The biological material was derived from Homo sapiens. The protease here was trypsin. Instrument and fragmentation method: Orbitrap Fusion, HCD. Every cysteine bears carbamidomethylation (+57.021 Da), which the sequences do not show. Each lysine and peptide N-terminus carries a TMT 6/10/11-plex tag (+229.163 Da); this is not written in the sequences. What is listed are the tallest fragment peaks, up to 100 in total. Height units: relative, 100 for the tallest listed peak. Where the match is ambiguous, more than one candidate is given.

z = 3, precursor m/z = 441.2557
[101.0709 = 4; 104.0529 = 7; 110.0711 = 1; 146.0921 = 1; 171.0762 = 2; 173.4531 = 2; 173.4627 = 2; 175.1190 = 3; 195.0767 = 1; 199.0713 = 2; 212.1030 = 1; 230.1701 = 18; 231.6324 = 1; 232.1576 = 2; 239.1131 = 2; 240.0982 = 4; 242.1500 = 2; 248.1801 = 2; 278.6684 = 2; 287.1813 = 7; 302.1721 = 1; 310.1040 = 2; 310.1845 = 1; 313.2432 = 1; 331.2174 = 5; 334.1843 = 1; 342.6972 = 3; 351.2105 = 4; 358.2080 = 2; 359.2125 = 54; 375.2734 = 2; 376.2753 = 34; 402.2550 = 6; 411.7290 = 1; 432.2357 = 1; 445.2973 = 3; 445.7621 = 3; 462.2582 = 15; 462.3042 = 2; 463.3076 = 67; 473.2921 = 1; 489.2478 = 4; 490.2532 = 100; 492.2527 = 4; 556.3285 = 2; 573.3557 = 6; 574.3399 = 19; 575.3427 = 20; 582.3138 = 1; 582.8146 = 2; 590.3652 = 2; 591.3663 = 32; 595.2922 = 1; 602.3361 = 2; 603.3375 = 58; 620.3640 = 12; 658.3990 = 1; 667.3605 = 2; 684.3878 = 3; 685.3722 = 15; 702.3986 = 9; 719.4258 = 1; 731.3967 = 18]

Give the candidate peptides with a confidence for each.
EMLQQSK
ID confidence: 0.99

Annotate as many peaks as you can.
Imm-Q at 101.0709; Imm-M at 104.0529; tag ion at 230.1701; y2 2+ at 232.1576; int. LQ at 242.1500; y3-H2O 2+ at 287.1813; a1 at 331.2174; y4-H2O 2+ at 351.2105; b1 at 359.2125; y1 at 376.2753; y2-H2O at 445.2973; a2 at 462.2582; y2 at 463.3076; b2 at 490.2532; y3-H2O at 573.3557; y3-NH3 at 574.3399; a3 at 575.3427; y3 at 591.3663; b3 at 603.3375; y4-NH3 at 702.3986; y4 at 719.4258; b4 at 731.3967

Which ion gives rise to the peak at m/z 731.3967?
The ion observed at m/z 731.3967 is b4. It represents the first 4 residues (EMLQ), charge 1+.

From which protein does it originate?
Heat shock protein HSP 90-alpha (HSP90AA1, P07900), residues 401 to 407; it is shared, with other genes numbering 2.

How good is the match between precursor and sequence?
The m/z should be 441.2565 in theory, so the error is -1.8 ppm.

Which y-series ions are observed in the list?
y1, y2, y3 and y4.